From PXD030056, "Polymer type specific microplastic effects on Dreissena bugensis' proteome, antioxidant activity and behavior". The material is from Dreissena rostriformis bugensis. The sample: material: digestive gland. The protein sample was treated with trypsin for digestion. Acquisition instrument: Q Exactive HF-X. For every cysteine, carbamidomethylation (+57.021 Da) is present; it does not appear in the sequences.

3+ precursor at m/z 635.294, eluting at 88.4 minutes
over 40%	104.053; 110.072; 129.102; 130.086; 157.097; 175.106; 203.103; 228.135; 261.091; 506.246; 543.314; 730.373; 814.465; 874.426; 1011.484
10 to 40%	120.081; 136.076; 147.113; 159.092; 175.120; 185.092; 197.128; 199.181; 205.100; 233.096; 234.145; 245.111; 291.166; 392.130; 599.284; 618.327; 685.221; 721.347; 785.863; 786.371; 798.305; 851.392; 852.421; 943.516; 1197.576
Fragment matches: y_1 +K at 147.113 | y_2 +S at 234.145 | y_3 +G at 291.166 | y_7 at 730.373 | y_9 +GS at 874.426 | y_10 +H at 1011.484 | y_10++ at 506.246 | y_11++ +W at 599.284 | y_13++ +MI at 721.347 | y_14++ +E at 785.863 | y_15++ +M at 851.392 | b_2 +TT at 203.103 | y_1-H2O at 129.102 | y_1-NH3 at 130.086 | b_2-H2O at 185.092 | a_2 at 175.106 | int. TM-CO at 205.100 | int. NL at 228.135 | int. TM at 233.096 | int. ME at 261.091 | int. MEM at 392.130 | imm M at 104.053 | imm H at 110.072 | imm W at 159.092 | y_14++ 13C at 786.371
Putative peptide: TTMEMIWHGSPDNLGSK
Assignment confidence: high
Other possibilities: none in contention
Molecular formula: C81H126N22O27S2 | Monoisotopic mass: 1902.8604 Da | Share of listed intensity explained: 67% | Bond coverage: 10 of 16 | Source protein: alpha-mannosidase (DPMN_035724, A0A9D4M9P2) | Measured neutral mass: 1902.860 Da | Order not shown by the fragments: M5-I6, G9-S10, P11-L14